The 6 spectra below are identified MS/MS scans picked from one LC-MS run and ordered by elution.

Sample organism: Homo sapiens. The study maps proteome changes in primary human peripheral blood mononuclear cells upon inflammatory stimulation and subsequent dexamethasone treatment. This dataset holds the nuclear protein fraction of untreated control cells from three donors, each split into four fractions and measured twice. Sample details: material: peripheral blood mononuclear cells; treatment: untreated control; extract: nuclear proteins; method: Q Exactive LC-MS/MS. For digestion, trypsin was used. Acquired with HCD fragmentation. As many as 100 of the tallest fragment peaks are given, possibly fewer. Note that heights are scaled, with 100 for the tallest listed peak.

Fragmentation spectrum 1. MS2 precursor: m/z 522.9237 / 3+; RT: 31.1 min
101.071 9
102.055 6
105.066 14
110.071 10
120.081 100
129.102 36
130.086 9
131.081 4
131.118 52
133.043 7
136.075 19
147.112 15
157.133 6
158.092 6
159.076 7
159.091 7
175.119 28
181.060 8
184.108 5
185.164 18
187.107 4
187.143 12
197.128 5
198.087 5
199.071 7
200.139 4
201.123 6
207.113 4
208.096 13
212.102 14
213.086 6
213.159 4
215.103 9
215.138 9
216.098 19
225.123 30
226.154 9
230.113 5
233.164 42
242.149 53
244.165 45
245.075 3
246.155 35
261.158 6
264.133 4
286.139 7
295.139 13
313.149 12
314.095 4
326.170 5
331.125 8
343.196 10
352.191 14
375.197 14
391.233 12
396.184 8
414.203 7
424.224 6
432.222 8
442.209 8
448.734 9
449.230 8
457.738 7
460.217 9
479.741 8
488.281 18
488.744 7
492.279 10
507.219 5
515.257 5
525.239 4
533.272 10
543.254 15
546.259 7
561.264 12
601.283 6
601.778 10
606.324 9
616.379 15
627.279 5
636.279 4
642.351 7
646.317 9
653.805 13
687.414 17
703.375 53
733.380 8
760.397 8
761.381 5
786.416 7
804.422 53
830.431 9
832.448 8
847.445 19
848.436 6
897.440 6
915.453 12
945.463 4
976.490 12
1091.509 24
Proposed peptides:
1. LFSQDEC[Carbamidomethyl]AKIEAR | high
Bond coverage: 10 of 12
Observed mass: 1565.749 Da
Residues the ladder does not order: L1-F2, S3-Q4
Peaks accounted for: imm. Q 101.071, imm. E 102.055, imm. F 120.081, imm. C(cam) 133.043, y1-NH3 158.092, y1 175.119, a2 233.164, y2 246.155, b2 261.158, int SQD 331.125, y3 375.197, y7²⁺ 424.224, y8-H2O²⁺ 479.741, y4 488.281, y8²⁺ 488.744, y9²⁺ 546.259, y10-H2O²⁺ 601.283, y10-NH3²⁺ 601.778, y5 616.379, y11²⁺ 653.805, y6 687.414, y7 847.445, y8 976.490, y9 1091.509

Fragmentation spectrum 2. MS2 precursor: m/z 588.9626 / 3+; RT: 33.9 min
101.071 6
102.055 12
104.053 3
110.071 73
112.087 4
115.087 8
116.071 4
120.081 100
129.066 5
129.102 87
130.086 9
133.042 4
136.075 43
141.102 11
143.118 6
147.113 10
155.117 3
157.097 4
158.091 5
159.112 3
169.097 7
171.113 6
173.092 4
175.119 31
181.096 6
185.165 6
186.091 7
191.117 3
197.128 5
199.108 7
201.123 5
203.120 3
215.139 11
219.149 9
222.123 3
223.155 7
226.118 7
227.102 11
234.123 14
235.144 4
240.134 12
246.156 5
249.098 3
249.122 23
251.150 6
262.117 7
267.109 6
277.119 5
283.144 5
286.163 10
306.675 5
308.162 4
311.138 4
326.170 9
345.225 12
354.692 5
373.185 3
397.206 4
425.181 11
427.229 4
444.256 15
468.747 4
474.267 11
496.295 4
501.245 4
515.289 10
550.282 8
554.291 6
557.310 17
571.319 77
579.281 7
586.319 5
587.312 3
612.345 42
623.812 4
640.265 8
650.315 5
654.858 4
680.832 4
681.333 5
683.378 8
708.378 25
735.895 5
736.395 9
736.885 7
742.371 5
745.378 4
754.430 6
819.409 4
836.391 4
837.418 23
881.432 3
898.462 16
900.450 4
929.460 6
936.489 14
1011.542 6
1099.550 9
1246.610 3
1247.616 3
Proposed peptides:
1. FEKNFYVEHPEVAR | high
Bond coverage: 12 of 13
Observed mass: 1763.866 Da
Residues the ladder does not order: F1-E2
Peaks accounted for: imm. E 102.055, imm. H 110.071, imm. R-NH3 112.087, imm. F 120.081, imm. Y 136.075, int VA-CO 143.118, y1-NH3 158.091, int VA 171.113, y1 175.119, int PE-CO 199.108, int PE 227.102, int NF-CO 234.123, y2 246.156, int EH-H2O 249.098, a2 249.122, int NF 262.117, int EH 267.109, b2 277.119, int FY-CO 283.144, y5²⁺ 286.163, int PEV-H2O 308.162, int FY 311.138, int PEV 326.170, y3 345.225, y6²⁺ 354.692, int PEVA 397.206, int NFY 425.181, y8²⁺ 468.747, y4 474.267, b4-H2O 501.245, y9²⁺ 550.282, y5-NH3 554.291, y5 571.319, y10²⁺ 623.812, y11²⁺ 680.832, y11²⁺ 13C 681.333, y6 708.378, y7-H2O 819.409, y7 837.418, y8 936.489, y9 1099.550, y10 1246.610, y10 13C 1247.616

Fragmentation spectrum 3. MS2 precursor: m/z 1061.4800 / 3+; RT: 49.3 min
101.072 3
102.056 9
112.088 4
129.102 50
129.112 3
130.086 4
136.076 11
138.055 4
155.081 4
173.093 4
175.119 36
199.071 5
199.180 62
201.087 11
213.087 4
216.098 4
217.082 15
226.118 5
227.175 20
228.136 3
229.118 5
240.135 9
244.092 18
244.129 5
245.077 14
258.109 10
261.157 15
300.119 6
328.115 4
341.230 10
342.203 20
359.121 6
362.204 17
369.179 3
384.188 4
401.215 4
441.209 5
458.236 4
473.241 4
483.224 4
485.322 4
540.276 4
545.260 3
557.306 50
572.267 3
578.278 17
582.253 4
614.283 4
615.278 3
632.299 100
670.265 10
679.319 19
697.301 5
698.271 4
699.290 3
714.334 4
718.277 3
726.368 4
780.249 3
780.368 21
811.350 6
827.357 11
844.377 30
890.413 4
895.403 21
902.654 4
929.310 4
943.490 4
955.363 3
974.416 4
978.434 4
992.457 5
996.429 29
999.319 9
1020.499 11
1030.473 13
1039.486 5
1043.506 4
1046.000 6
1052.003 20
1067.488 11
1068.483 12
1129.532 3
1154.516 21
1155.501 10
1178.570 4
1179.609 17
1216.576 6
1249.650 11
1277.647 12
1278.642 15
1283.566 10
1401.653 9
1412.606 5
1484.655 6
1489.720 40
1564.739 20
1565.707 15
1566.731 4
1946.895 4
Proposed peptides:
1. LLDENENLQEKEGGEAEESATDTTSETNK selected as M+1 | fairly high
Bond coverage: 13 of 28
Observed mass: 3181.418 Da (M+1 peak)
Residues the ladder does not order: E4-E6, N7-A16, A20-T21, S25-E26, N28-K29
Peaks accounted for: imm. Q 101.072, imm. E 102.056, y1-H2O 129.102, y1-NH3 130.086, y3-NH3²⁺ 173.093, a2 199.180, b2 227.175, int EGG 244.092, y2-NH3 244.129, int GEA 258.109, y2 261.157, b3 342.203, int DEN 359.121, y3 362.204, y4-H2O 473.241, y5 578.278, y6 679.319, b6-NH3 697.301, b6 714.334, y7 780.368, b7-NH3 811.350, y8 895.403, y9-H2O 978.434, y10 1067.488, y10 13C 1068.483, y11 1154.516, y12 1283.566, y13 1412.606

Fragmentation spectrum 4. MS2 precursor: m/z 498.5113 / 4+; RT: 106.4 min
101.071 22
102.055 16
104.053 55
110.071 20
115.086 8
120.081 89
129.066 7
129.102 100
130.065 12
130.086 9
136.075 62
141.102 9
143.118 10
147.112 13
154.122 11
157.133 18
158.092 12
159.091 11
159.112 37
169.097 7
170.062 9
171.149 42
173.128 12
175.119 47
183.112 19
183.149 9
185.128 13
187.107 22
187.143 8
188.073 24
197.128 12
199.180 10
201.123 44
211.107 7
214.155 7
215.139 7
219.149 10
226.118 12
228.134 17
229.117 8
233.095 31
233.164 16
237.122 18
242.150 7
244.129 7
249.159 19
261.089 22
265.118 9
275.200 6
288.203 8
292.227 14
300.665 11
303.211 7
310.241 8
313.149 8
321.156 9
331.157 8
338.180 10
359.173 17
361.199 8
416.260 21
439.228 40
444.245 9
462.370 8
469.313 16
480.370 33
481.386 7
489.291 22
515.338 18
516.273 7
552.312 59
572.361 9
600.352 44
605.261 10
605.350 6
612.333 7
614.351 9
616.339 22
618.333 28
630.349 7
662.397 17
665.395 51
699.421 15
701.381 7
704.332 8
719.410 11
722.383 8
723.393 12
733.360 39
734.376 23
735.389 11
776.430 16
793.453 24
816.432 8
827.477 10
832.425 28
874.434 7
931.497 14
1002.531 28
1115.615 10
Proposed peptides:
1. MEVSVSDKLAVVDEWRK | high
Bond coverage: 12 of 16
Observed mass: 1990.016 Da
Residues the ladder does not order: M1-E2, S4-V5, S6-K8
Peaks accounted for: imm. E 102.055, imm. M 104.053, y1-H2O 129.102, y1-NH3 130.086, y1 147.112, imm. W 159.091, a2 233.095, b2 261.089, y4-H2O²⁺ 300.665, y2 303.211, y3 489.291, y4 618.333, y12²⁺ 723.393, y5 733.360, y14²⁺ 816.432, y6 832.425, y7 931.497, y8 1002.531, y9 1115.615

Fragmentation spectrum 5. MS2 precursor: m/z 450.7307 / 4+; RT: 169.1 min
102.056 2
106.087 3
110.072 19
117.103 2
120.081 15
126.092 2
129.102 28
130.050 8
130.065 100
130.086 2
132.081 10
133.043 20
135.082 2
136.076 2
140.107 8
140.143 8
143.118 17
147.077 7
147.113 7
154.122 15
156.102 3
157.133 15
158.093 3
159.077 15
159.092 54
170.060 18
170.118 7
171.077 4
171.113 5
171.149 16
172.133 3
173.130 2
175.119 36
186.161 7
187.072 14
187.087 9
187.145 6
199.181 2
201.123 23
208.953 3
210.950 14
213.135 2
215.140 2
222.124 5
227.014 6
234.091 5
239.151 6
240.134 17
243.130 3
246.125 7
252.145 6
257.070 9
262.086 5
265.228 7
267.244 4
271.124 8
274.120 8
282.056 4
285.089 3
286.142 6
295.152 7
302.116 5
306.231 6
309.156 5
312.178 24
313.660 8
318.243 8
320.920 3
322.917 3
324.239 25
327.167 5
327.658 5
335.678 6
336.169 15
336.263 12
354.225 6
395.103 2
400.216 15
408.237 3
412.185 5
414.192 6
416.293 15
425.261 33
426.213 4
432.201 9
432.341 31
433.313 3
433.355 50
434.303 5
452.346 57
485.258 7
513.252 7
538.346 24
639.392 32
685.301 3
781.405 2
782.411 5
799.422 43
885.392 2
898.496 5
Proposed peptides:
1. QKSWWDAVC[Carbamidomethyl]TLIHR | high
Bond coverage: 7 of 13
Observed mass: 1798.894 Da
Residues the ladder does not order: Q1-A7
Peaks accounted for: imm. H 110.072, b2-H2O²⁺ 120.081, imm. C(cam) 133.043, y1-NH3 158.093, imm. W 159.092, y1 175.119, y3²⁺ 213.135, b2-H2O 239.151, b2-NH3 240.134, int DAV 286.142, y2-NH3 295.152, y2 312.178, b3-NH3 327.167, y6²⁺ 400.216, y3-NH3 408.237, y3 425.261, y4 538.346, y5 639.392, y6 799.422, b7-NH3 885.392, y7 898.496

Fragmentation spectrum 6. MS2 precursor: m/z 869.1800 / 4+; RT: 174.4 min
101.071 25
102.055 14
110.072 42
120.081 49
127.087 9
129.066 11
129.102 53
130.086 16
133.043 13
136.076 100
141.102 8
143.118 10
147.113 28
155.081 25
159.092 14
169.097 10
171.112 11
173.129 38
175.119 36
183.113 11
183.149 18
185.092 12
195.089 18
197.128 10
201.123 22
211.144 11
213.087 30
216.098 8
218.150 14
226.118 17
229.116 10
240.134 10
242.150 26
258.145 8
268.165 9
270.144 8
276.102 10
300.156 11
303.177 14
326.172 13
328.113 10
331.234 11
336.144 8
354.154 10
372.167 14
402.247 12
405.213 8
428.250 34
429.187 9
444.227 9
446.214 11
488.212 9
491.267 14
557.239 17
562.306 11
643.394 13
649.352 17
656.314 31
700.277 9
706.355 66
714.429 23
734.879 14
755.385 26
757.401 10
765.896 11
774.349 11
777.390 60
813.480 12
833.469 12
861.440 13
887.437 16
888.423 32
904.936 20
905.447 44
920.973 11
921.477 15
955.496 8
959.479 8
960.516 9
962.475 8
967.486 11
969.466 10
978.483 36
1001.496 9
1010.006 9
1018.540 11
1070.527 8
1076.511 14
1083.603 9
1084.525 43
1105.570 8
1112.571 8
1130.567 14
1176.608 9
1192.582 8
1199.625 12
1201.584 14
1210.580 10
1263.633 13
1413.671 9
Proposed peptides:
1. FSHGQVVSLDELRPFQDPDLSSLQAGSAC[Carbamidomethyl]LAK selected as M+1 | fairly high
Bond coverage: 22 of 31
Observed mass: 3472.691 Da (M+1 peak)
Residues the ladder does not order: F1-H3, S8-L9, E11-R13, P14-Q16, P18-D19, G26-S27
Peaks accounted for: imm. Q 101.071, imm. E 102.055, imm. H 110.072, imm. F 120.081, int AG 129.066, y1-H2O 129.102, y1-NH3 130.086, imm. C(cam) 133.043, y1 147.113, int DP-CO 185.092, int HG 195.089, y2-NH3 201.123, int DP 213.087, int AGS 216.098, y2 218.150, int LD 229.116, int LQ 242.150, int PDL 326.172, int DPD 328.113, y3 331.234, b3-H2O 354.154, b3 372.167, b4 429.187, y9-H2O²⁺ 444.227, int PFQD 488.212, y4 491.267, b5 557.239, y5 562.306, b6 656.314, y7 706.355, b13²⁺ 734.879, b7 755.385, y8 777.390, y9-H2O 887.437, y9-NH3 888.423, y9 905.447, b16²⁺ 920.973, b16²⁺ 13C 921.477, b9 955.496, b17-H2O²⁺ 969.466, b17²⁺ 978.483, y10-NH3 1001.496, y10 1018.540, b10 1070.527, b19²⁺ 1084.525, y11 1105.570, y12 1192.582